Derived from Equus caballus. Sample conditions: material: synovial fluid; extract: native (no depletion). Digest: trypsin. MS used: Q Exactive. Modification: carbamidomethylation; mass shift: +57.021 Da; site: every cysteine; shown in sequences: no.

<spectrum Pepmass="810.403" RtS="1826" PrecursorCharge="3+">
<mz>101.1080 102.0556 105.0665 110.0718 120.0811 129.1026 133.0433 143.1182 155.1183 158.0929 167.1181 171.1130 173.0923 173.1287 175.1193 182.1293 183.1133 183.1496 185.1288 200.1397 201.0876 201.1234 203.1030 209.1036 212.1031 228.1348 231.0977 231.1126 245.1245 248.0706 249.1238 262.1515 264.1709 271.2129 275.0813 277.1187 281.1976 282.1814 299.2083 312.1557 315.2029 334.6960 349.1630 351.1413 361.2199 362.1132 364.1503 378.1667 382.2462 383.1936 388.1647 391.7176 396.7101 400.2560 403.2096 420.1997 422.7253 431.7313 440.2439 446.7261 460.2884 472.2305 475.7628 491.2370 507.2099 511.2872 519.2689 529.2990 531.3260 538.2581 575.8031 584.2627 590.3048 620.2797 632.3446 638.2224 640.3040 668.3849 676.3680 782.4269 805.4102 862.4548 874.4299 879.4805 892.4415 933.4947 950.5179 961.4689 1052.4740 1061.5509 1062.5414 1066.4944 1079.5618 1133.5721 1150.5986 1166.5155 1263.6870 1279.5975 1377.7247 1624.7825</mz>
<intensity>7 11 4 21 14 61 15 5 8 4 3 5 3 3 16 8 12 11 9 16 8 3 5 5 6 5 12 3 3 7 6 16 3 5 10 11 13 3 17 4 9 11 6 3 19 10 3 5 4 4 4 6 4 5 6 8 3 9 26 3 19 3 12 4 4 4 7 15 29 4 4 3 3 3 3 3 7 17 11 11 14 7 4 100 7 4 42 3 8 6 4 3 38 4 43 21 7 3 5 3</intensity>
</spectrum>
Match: KAVTEFESCNLAEAPNHAVVSR
Match confidence: high, 99%
PTMs: only the fixed ones
Theoretical neutral mass: 2428.1805 Da
Backbone bonds with an ion: 20 of 21
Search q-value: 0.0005
Ions assigned:
- y1, 175.1193
- y2, 262.1515
- y3, 361.2199
- y4, 460.2884
- y5, 531.3260
- y6, 668.3849
- y6^2, 334.6960
- y7, 782.4269
- y7^2, 391.7176
- y8, 879.4805
- y8^2, 440.2439
- y9, 950.5179
- y9^2, 475.7628
- y10, 1079.5618
- y11, 1150.5986
- y11^2, 575.8031
- y12, 1263.6870
- y12^2, 632.3446
- y13, 1377.7247
- y15, 1624.7825
- b2, 200.1397
- b3, 299.2083
- b4, 400.2560
- b5, 529.2990
- b6, 676.3680
- b7, 805.4102
- b7^2, 403.2096
- b8, 892.4415
- b8^2, 446.7261
- b9, 1052.4740
- b10, 1166.5155
- b11, 1279.5975
- b11^2, 640.3040
- y1-NH3, 158.0929
- y2-NH3, 245.1245
- y8-NH3, 862.4548
- y8-NH3^2, 431.7313
- y9-NH3, 933.4947
- y10-H2O, 1061.5509
- y10-NH3, 1062.5414
- y11-NH3, 1133.5721
- b2-H2O, 182.1293
- b2-NH3, 183.1133
- b3-H2O, 281.1976
- b3-NH3, 282.1814
- b4-H2O, 382.2462
- b5-H2O, 511.2872
- b8-H2O, 874.4299
- a1, 101.1080
- a3, 271.2129
- int AV-CO, 143.1182
- int AV, 171.1130
- int AE-CO, 173.0923
- int VT-CO, 173.1287
- int LA, 185.1288
- int AE, 201.0876
- int VT, 201.1234
- int TE-CO, 203.1030
- int HA, 209.1036
- int PN, 212.1031
- int NL, 228.1348
- int TE, 231.0977
- int SC, 248.0706
- int EF-CO, 249.1238
- int CN, 275.0813
- int EF, 277.1187
- int PNH, 349.1630
- int SCN, 362.1132
- int FES, 364.1503
- int TEF, 378.1667
- int CNL, 388.1647
- int APNH, 420.1997
- int TEFE, 507.2099
- int PNHAV, 519.2689
- immonium E, 102.0556
- immonium H, 110.0718
- immonium F, 120.0811
- immonium C(cam), 133.0433